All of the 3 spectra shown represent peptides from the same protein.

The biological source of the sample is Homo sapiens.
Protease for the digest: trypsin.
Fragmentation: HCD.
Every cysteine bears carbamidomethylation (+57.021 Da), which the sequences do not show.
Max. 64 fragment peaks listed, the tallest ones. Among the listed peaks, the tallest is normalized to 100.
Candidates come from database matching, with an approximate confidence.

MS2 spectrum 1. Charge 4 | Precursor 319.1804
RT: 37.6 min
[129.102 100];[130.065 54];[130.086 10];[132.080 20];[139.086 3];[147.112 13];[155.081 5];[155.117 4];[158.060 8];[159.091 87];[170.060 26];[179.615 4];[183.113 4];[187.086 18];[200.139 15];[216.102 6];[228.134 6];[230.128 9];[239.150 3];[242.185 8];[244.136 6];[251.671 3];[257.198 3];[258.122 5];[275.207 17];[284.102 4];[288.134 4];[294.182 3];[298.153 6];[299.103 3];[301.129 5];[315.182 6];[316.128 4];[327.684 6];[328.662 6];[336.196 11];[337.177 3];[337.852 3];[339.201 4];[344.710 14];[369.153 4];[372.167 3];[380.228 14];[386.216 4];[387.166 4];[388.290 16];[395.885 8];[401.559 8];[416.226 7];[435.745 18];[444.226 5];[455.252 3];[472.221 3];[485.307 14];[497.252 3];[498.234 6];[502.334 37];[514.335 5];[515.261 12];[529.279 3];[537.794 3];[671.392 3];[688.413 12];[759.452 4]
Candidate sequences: {"AKWEAWNLKK": "almost certain"}
Explained peaks: y1-18 (129.10) | y1-17 (130.09) | y1 (147.11) | imm W (159.09) | b2-17 (183.11) | b2 (200.14) | int. NL (228.13) | int. AW-28 (230.13) | int. LK (242.19) | y4^2+ (251.67) | y2-18 (257.20) | int. AW (258.12) | y2 (275.21) | int. WE-28 (288.13) | int. WN (301.13) | int. KW (315.18) | int. WE (316.13) | y5-17^2+ (336.20) | y5^2+ (344.71) | int. WEA-18 (369.15) | int. AWN (372.17) | y6^2+ (380.23) | b3 (386.22) | int. WEA (387.17) | y3 (388.29) | y9^3+ (401.56) | y7-18^2+ (435.75) | int. KWE (444.23) | y4-17 (485.31) | b4-18 (497.25) | b4-17 (498.23) | y4 (502.33) | b4 (515.26) | y8-17^2+ (529.28) | y8^2+ (537.79) | y5-17 (671.39) | y5 (688.41) | y6 (759.45)

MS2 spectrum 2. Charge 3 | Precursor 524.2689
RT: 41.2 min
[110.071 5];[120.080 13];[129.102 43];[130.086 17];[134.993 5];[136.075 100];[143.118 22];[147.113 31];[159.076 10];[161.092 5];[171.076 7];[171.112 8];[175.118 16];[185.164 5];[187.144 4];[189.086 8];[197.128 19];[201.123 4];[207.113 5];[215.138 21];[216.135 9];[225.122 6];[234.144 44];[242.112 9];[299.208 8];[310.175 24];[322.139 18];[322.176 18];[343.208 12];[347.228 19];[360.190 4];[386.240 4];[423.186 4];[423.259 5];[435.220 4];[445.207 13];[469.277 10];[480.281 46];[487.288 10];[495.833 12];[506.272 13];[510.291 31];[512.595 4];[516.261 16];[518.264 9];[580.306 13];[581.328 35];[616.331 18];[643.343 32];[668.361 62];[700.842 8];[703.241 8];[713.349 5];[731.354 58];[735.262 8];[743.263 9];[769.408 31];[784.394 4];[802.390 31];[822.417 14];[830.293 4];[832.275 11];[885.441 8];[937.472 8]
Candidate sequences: {"KGLSTEDATSAYISK": "almost certain"}
Explained peaks: y1-18 (129.10) | y1-17 (130.09) | imm Y (136.08) | int. GL-28 (143.12) | y1 (147.11) | int. SA (159.08) | int. ST-28 (161.09) | int. ST-18 (171.08) | int. GL (171.11) | int. ST (189.09) | int. LS (201.12) | y2-18 (216.14) | y2 (234.14) | b3 (299.21) | int. SAY (322.14) | y3 (347.23) | b4 (386.24) | int. TSAY (423.19) | int. SAYI (435.22) | b5-18 (469.28) | b5 (487.29) | y4 (510.29) | prec-18^3+ (518.26) | y5 (581.33) | b6 (616.33) | y6 (668.36) | b7-18 (713.35) | b7 (731.35) | y7 (769.41) | b8 (802.39)

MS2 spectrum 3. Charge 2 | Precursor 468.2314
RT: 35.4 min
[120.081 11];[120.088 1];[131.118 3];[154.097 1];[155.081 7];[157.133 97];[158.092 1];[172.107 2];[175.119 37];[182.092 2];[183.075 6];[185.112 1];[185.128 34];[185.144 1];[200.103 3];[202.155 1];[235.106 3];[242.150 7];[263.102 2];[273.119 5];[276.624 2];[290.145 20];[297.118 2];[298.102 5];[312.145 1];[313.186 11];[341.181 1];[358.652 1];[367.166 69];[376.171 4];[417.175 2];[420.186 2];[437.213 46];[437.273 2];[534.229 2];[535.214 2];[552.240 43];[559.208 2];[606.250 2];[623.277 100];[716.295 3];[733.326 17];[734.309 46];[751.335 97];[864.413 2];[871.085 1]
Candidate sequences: {"ALQADFDR": "almost certain"}
Explained peaks: imm F (120.08) | a2 (157.13) | y1-17 (158.09) | int. QA-28 (172.11) | y1 (175.12) | b2 (185.13) | int. QA (200.10) | int. DF-28 (235.11) | int. LQ (242.15) | int. DF (263.10) | y2-17 (273.12) | y4^2+ (276.62) | y2 (290.15) | y5^2+ (312.15) | b3 (313.19) | y6-18^2+ (367.17) | y6^2+ (376.17) | y3-17 (420.19) | y3 (437.21) | y4-18 (534.23) | y4-17 (535.21) | y4 (552.24) | y5-17 (606.25) | y5 (623.28) | y6-18 (733.33) | y6-17 (734.31) | y6 (751.34) | y7 (864.41)

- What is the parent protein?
  Acyl-CoA-binding domain-containing protein 7 (ACBD7, Q8N6N7).

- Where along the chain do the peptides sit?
  ALQADFDR (2-9), AKWEAWNLKK (55-64), KGLSTEDATSAYISK (64-78).

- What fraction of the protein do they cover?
  32/88 residues (36%).